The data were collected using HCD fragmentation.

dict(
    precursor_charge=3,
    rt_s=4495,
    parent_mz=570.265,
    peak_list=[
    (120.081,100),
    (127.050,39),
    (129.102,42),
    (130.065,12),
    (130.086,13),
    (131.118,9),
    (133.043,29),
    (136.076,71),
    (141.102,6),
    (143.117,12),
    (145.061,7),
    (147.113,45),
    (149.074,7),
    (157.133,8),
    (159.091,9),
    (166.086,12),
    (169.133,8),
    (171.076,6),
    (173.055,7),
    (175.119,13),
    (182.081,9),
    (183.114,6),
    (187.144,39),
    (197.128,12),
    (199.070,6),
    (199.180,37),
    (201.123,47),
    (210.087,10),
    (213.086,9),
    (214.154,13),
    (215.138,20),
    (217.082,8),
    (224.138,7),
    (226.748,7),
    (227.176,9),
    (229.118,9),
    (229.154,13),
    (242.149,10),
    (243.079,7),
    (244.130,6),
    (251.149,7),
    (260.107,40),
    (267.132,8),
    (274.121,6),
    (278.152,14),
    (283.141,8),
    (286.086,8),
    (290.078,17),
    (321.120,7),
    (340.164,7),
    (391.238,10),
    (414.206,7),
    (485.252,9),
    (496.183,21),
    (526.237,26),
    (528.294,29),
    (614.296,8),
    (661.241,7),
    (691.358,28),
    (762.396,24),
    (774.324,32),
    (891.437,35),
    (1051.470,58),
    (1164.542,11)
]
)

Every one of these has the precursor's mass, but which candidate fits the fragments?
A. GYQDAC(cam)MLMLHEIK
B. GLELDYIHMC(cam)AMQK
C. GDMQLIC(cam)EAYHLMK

Choice C, GDMQLIC(cam)EAYHLMK. The b and y ions that match come to 1 for A, 1 for B and 11 for C.

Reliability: confident, 99%
Peak assignments: 129.102 (y1-H2O); 130.086 (y1-NH3); 133.043 (imm C(cam)); 136.076 (imm Y); 145.061 (a2); 147.113 (y1); 173.055 (b2); 278.152 (y2); 286.086 (b3-H2O); 391.238 (y3); 485.252 (int. AYHL); 526.237 (y8^2); 528.294 (y4); 691.358 (y5); 762.396 (y6); 891.437 (y7); 1051.470 (y8); 1164.542 (y9)